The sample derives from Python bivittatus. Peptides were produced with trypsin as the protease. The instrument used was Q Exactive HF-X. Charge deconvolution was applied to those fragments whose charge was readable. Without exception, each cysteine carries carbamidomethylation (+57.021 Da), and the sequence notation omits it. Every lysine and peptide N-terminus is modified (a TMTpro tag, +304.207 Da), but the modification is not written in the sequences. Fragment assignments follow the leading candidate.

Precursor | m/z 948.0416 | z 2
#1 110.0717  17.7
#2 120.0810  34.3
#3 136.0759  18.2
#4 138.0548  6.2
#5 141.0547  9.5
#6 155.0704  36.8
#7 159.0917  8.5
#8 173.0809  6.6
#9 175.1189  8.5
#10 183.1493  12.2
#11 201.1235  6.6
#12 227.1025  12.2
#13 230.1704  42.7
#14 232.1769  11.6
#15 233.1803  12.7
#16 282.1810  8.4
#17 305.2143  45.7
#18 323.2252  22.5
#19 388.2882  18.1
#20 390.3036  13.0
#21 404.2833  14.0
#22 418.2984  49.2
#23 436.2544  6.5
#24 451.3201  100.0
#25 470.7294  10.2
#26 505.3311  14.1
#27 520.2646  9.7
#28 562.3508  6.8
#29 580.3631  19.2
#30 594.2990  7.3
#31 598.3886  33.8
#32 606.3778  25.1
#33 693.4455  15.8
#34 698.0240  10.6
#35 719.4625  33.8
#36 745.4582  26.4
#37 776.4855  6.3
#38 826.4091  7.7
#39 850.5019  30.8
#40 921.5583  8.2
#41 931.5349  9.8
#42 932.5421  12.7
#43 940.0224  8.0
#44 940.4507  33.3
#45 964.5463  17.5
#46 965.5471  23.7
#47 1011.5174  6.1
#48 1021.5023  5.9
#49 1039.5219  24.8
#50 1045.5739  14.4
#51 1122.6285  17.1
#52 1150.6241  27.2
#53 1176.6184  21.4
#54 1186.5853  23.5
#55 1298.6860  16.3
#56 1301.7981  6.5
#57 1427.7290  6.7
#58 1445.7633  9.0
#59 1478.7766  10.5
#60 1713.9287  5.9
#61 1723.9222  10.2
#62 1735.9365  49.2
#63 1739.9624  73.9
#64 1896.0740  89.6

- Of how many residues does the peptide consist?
  A total of 10 residues.

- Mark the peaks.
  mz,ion
451.32,y1
598.39,y2
745.46,y3
931.53,y4
1045.57,y5
1176.62,y6
418.30,b1
505.33,b2
606.38,b3
719.46,b4
850.50,b5
964.55,b6
1150.62,b7
1427.73,b9-NH3
390.30,a1
1122.63,a7
120.08,immonium F
159.09,immonium W
305.21,whole tag

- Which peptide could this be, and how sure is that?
  LSTIMNWFFK, probability 0.99

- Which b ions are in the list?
  b1, b2, b3, b4, b5, b6 and b7.

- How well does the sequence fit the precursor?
  Against the calculated m/z of 948.0409, the error is +0.8 ppm.